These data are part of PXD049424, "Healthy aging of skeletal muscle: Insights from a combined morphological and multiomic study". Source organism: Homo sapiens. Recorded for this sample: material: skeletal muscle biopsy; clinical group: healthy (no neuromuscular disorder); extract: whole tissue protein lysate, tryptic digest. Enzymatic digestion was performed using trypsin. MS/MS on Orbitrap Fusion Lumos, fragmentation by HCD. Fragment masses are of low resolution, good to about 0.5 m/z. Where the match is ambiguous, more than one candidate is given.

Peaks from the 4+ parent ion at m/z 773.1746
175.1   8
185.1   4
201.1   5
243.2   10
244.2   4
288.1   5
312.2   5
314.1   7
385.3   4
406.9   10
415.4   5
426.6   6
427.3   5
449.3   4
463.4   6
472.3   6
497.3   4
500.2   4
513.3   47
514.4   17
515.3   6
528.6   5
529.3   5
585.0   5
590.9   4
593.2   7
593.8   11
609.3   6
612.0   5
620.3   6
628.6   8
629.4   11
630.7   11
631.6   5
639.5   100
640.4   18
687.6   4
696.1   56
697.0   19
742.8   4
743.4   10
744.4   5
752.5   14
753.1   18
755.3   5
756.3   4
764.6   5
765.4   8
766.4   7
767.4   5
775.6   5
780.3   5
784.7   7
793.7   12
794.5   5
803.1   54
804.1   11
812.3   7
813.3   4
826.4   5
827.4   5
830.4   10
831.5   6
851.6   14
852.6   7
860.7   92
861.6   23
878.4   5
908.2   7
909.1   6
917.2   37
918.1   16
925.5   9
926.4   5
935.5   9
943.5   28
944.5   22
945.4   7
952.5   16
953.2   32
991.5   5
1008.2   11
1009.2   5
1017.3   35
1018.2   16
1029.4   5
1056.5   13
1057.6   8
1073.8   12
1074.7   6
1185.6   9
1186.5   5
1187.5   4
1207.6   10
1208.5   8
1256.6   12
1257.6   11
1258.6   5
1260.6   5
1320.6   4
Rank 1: KEGNASGVSLLEALDTILPPTRPTDKPLR at M+1
Assignment confidence: possible, 55%
Lower-ranked matches: KEGN(deam)ASGVSLLEALDTILPPTRPTDKPLR (unlikely, 20%)
Observed mass: 3088.669 Da (M+1 peak)
Marked peaks under the best match: 639.5: y_11 2+, 860.7: y_15 2+, 696.1: y_12 2+, 803.1: y_14 2+, 513.3: y_4, 917.2: y_16 2+, 1017.3: y_18 2+, 943.5: b_10, 514.4: y_4 iso1, 952.5: y_17 2+, 851.6: y_15-H2O 2+, 752.5: y_13 2+, 1056.5: b_11, 1256.6: b_13, 793.7: b_16 2+, 1073.8: y_19 2+, 1008.2: y_18-H2O 2+, 593.8: b_12 2+, 1257.6: b_13 iso1, 830.4: b_9, 743.4: b_8, 1185.6: b_12, 925.5: b_10-H2O or y_26 3+, 628.6: y_5 or b_13 2+, 1057.6: b_11 iso1, 175.1: y_1, 812.3: b_9-H2O, 831.5: b_9 iso1, 826.4: y_7, 1186.5: b_12 iso1, 744.4: b_8 iso1, 288.1: y_2, 385.3: y_3, 500.2: b_5